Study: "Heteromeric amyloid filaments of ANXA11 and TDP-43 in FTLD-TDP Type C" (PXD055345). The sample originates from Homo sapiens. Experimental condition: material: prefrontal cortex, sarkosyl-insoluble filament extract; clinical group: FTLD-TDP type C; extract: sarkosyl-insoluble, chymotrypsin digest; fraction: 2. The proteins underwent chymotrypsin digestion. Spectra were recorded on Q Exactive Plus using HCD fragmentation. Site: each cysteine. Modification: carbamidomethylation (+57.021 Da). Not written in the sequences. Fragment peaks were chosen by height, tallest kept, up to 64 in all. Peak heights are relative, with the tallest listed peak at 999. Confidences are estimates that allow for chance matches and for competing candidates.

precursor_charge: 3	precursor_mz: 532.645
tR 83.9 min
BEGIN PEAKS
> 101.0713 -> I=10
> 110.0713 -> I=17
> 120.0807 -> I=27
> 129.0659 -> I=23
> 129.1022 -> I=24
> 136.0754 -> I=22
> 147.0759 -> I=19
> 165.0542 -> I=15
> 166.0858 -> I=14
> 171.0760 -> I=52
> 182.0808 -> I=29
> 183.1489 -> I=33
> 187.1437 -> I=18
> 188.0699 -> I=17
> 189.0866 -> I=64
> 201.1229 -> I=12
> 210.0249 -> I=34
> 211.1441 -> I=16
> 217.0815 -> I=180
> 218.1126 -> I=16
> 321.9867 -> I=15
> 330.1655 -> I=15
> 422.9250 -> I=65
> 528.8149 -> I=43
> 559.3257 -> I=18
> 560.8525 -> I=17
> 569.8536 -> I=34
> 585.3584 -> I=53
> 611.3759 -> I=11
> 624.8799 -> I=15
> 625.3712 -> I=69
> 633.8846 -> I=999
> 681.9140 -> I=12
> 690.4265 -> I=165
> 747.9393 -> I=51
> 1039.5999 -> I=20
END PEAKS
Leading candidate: TDIPISNIRRVIAQ
Match confidence: high, 99%
Matched intensity: 84%
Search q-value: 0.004
Source protein: Dihydrolipoyllysine-residue acetyltransferase component of pyruvate dehydrogenase complex, mitochondrial (DLAT, P10515)
Location: 421-434
Protein's organism: Homo sapiens
Observed mass: 1594.913 Da
Specificity: one end was not made by the enzyme
Order taken from the database: S6-I12
Labelled peaks:
633.8846  y11²⁺
217.0815  b2
690.4265  y12²⁺
625.3712  y11-NH3²⁺
422.9250  y11³⁺
189.0866  a2
585.3584  y10²⁺
747.9393  y13²⁺
528.8149  y9²⁺
183.1489  internal IP-CO
129.0659  y1-H2O
1039.5999  y9-NH3
147.0759  y1
211.1441  internal IP
218.1126  y2
330.1655  b3
624.8799  y11-H2O²⁺
201.1229  internal IS
681.9140  y12-NH3²⁺
101.0713  imm(Q)